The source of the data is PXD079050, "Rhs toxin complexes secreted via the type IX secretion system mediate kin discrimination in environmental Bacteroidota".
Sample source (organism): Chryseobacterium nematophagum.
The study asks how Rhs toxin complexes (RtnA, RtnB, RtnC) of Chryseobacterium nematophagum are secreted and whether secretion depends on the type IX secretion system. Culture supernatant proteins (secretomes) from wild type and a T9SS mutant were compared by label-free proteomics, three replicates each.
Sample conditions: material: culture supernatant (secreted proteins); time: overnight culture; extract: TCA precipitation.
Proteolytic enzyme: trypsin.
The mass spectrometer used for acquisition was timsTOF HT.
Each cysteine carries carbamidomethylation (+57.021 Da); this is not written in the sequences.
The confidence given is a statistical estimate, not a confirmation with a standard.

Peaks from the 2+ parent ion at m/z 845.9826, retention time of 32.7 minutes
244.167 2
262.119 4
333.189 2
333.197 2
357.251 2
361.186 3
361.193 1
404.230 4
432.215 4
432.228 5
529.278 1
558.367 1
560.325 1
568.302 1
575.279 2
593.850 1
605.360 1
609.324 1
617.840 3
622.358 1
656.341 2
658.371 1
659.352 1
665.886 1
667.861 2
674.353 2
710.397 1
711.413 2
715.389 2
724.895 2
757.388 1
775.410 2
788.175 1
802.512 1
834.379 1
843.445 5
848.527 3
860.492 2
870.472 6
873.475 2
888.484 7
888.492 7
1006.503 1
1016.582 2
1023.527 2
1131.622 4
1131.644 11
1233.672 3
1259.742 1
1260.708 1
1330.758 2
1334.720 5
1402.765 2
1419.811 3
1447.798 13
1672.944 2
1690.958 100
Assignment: GGFVAKPADYKVTIPK
Assignment confidence: firm, 99%
Mods: none
Molecular formula: C80H127N19O21
Bonds covered: 9 of 15
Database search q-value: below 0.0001
Taxon: Chryseobacterium nematophagum
Identified fragments:
244.167 2 y2
262.119 4 b3
333.189 2 none
333.197 2 none
357.251 2 y3
361.186 3 b4
361.193 1 none
404.230 4 a5
432.215 4 none
432.228 5 b5
529.278 1 none
558.367 1 none
560.325 1 b6
568.302 1 none
575.279 2 none
593.850 1 none
605.360 1 none
609.324 1 none
617.840 3 none
622.358 1 none
656.341 2 none
658.371 1 none
659.352 1 b13-17(2+)
665.886 1 y12(2+)
667.861 2 b13(2+)
674.353 2 internal PADYKV
710.397 1 b8-18
711.413 2 none
715.389 2 b14-18(2+)
724.895 2 none
757.388 1 none
775.410 2 none
788.175 1 none
802.512 1 none
834.379 1 none
843.445 5 b9
848.527 3 y7
860.492 2 none
870.472 6 none
873.475 2 none
888.484 7 none
888.492 7 none
1006.503 1 b10
1016.582 2 y9-18
1023.527 2 none
1131.622 4 none
1131.644 11 y10
1233.672 3 b12
1259.742 1 y11
1260.708 1 none
1330.758 2 y12
1334.720 5 b13
1402.765 2 none
1419.811 3 a14
1447.798 13 b14
1672.944 2 none
1690.958 100 p